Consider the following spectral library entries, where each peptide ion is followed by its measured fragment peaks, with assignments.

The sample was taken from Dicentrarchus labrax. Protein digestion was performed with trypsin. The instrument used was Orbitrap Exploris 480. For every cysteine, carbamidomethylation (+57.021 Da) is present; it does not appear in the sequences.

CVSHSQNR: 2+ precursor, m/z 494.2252
120.0809: 24
129.1023: 16
130.0866: 4
133.0433: 13 = a1
133.0610: 3
136.0755: 5
141.1024: 8
147.1132: 9
158.0931: 2 = y1-NH3
161.0391: 4
165.1022: 13
169.0973: 6
173.1288: 7
175.1193: 13 = y1
187.0905: 4
197.1048: 5 = int(SH-CO)
203.0671: 2
204.1355: 4
214.1019: 3
215.0853: 9
218.0586: 2
220.0927: 5
225.0990: 10 = int(SH)
232.1118: 92 = a2
233.1108: 6
234.1090: 4
240.1355: 2
244.1669: 2
253.0934: 2
259.1080: 7
260.1069: 17 = b2
272.1358: 3 = y2-NH3
276.1350: 23
289.1620: 3 = y2
319.1079: 4
321.1599: 17 = y5^2
347.1375: 7 = b3
348.1573: 4
355.6700: 10 = y6-H2O^2
363.1677: 4
364.6759: 27 = y6^2
372.7029: 7
414.2090: 7 = y7^2
417.2208: 7 = y3
456.2024: 4 = a4
460.1832: 3
475.2237: 3
476.2079: 7
477.2053: 7
484.1967: 2 = b4
485.2163: 11 = precursor-H2O^2
485.7111: 24 = precursor-NH3^2
487.2293: 3 = y4-NH3
504.2532: 41 = y4
624.2944: 2
641.3125: 26 = y5
669.4312: 6
694.2980: 2
710.3342: 7 = y6-H2O
711.3260: 7
728.3450: 100 = y6
744.4041: 4
787.4523: 3
827.4102: 5 = y7
ID confidence: 99%

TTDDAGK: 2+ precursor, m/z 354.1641
120.0649: 2
120.0805: 2
129.1020: 29 = y1-H2O
130.0861: 63 = y1-NH3
136.0754: 10
139.0861: 2
140.0704: 2
141.0650: 3
147.1126: 18 = y1
157.0969: 22
159.0759: 6 = int(DA-CO)
173.1281: 5
175.1071: 50 = a2
178.0859: 3
185.0916: 8 = b2-H2O
186.1237: 10 = y2-H2O
187.0714: 2 = int(DA)
187.1069: 2 = y2-NH3
189.0865: 2 = int(TD-CO)
199.0707: 2 = int(TD-H2O)
203.1023: 18 = b2
204.1338: 40 = y2
217.0811: 4 = int(TD)
231.0618: 5 = int(DD)
233.6418: 2
256.0937: 2
257.1289: 3
266.9987: 5
268.9785: 10
275.1710: 47 = y3
285.0092: 100
294.6358: 2 = y6-H2O^2
300.1197: 2 = b3-H2O
302.0986: 4 = int(DDA)
303.0185: 2
303.6396: 4 = y6^2
305.6561: 4
308.6320: 2
314.0979: 2 = int(TDD-H2O)
323.1451: 24
332.1091: 6 = int(TDD)
336.1529: 2
339.0392: 3
342.0931: 2
345.1589: 2 = precursor-H2O^2
359.1189: 2 = int(DDAG)
371.1176: 4
372.1855: 2 = y4-H2O
373.0788: 5
390.1974: 27 = y4
403.1475: 2 = int(TDDA)
442.1565: 2
460.1668: 2
487.2160: 3 = y5-H2O
488.2008: 3 = y5-NH3
505.2246: 74 = y5
513.2546: 2
562.2426: 2
588.2612: 6 = y6-H2O
606.2728: 53 = y6
610.3049: 4
611.2978: 2
616.2559: 6
696.3295: 3
ID confidence: 99%